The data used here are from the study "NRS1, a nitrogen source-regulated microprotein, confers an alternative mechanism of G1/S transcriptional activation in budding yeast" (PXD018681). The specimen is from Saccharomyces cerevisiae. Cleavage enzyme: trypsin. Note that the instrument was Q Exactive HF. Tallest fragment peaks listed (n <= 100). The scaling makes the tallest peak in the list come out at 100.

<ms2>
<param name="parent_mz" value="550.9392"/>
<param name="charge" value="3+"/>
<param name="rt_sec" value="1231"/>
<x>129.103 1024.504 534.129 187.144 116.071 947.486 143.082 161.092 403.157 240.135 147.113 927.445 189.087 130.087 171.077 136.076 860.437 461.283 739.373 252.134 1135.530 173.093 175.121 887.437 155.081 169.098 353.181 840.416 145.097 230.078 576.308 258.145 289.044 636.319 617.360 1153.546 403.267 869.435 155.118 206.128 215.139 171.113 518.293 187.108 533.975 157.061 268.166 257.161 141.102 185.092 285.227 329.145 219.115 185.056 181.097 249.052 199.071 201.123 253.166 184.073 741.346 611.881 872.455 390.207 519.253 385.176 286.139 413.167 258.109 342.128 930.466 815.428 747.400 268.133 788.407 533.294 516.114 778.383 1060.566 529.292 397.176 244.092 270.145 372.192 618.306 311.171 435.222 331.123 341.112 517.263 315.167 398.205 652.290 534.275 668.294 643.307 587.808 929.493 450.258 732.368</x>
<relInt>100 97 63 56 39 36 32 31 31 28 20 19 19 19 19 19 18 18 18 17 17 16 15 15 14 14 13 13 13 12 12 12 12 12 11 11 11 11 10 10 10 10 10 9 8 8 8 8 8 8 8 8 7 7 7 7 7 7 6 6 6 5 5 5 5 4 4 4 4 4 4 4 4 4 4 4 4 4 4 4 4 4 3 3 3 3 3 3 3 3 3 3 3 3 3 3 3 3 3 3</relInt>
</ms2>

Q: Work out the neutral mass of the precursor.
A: (m/z − 1.00728) × 3 = 1649.796 Da.

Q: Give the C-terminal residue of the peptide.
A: That is lysine (K).

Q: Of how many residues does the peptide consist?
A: Number of residues: 15.

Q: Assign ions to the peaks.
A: y1 at 147.113, y3 at 403.267, y4 at 518.293, y5 at 617.360, y8 at 947.486, y9 at 1060.566, y10^2 at 587.808, b2 at 189.087, y1-H2O at 129.103, y1-NH3 at 130.087, y2-H2O at 257.161, y2-NH3 at 258.145, b2-H2O at 171.077, b3-H2O at 258.109, a2 at 161.092

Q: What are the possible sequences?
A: STSNSNLSNEVDKQK
Probability correct: 99%

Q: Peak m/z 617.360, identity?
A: m/z 617.360 is assigned as y5, that is, the last 5 residues (VDKQK), charge 1+.

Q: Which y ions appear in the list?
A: y1, y3, y4, y5, y8, y9 and y10.